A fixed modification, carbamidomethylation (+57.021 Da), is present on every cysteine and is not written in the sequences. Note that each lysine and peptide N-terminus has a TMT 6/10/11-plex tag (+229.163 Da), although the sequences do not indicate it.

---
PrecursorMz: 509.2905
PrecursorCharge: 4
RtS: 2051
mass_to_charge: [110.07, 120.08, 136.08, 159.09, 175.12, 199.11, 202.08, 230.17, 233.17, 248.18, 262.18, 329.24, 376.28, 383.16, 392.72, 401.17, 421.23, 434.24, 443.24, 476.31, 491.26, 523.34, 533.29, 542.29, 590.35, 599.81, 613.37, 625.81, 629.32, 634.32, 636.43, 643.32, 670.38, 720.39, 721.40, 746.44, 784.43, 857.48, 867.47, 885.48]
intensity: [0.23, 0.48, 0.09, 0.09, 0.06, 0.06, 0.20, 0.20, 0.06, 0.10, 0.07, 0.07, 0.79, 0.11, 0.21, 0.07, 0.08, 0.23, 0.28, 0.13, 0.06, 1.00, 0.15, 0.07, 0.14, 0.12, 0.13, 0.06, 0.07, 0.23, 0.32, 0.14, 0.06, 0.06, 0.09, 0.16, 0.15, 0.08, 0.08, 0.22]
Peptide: VFHGNTPTN[+0.9840]SILFK, 0.98
Modified residues: deamidation on N9
Molecular formula: C89[13C]8H150N20[15N]2O25
Precursor mass error: -1.1 ppm
Matched intensity: 79%
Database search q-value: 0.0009
Neutral mass: 2033.133 Da
Fragment ions:
y2 523.34
y1 376.28
F immonium 120.08
y3 636.43
b6^2 443.24
H immonium 110.07
b6-H2O^2 434.24
b10-H2O^2 634.32
b6 885.48
b5^2 392.72
intact tag 230.17
b5 784.43
b8-H2O^2 533.29
b10^2 643.32
b3 613.37
b2 476.31
b9^2 599.81
b6-H2O 867.47
a6 857.48
int PTN[+0.9840]S 401.17
y2^2 262.18
b8^2 542.29
b1 329.24
int TP 199.11
b4 670.38

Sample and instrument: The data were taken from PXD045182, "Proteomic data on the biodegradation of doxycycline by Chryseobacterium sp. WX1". Species of origin: Chryseobacterium sp. P567. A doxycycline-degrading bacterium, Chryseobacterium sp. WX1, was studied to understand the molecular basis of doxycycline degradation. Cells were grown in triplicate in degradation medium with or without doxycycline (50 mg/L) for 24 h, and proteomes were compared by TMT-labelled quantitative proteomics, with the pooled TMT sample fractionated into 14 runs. Conditions of this sample: strain: WX1; material: cells; time: 24 h; medium: doxycycline degradation medium. The digesting enzyme was trypsin. Instrument used: Orbitrap Exploris 480. Fragmentation used: HCD.